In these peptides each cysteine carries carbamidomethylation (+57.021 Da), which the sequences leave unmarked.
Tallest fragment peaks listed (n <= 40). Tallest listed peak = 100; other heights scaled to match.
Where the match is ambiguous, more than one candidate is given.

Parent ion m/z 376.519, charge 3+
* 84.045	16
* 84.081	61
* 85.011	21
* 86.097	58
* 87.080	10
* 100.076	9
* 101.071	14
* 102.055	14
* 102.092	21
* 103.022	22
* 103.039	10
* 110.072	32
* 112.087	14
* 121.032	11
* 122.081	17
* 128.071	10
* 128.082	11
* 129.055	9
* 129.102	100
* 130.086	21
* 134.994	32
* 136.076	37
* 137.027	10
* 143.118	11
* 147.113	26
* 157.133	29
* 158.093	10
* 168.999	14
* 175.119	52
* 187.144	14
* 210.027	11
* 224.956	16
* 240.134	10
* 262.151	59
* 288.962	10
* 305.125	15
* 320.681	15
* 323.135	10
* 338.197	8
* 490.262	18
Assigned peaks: 84.05 Imm-E-H2O, 86.10 Imm-L/I, 101.07 Imm-Q, 102.06 Imm-E, 110.07 Imm-H, 112.09 Imm-R-NH3, 158.09 y1-NH3, 175.12 y1, 262.15 y2, 490.26 y4
Top candidate: VQGESHIDSR [probable]
Modifications: none
Share of listed intensity explained: 32%
Bond coverage: 3 of 9
Protein: Regulatory protein SIR4 (SIR4, P11978)
Position in protein: 498-507
Observed mass: 1126.535 Da
Order not shown by the fragments: V1-H6, I7-D8

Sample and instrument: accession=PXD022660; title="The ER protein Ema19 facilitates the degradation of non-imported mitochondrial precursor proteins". Species in the dataset: Chlamydomonas reinhardtii and Saccharomyces cerevisiae. The sample: material: cell lysate; medium: full medium with 2% glucose; extract: GFP-Trap co-immunoprecipitation, on-bead tryptic digest. The peptides come from proteins digested with trypsin. What were the spectra measured on? Q Exactive HF. Fragment m/z values are singly charged equivalents where a charge could be assigned, and as recorded otherwise.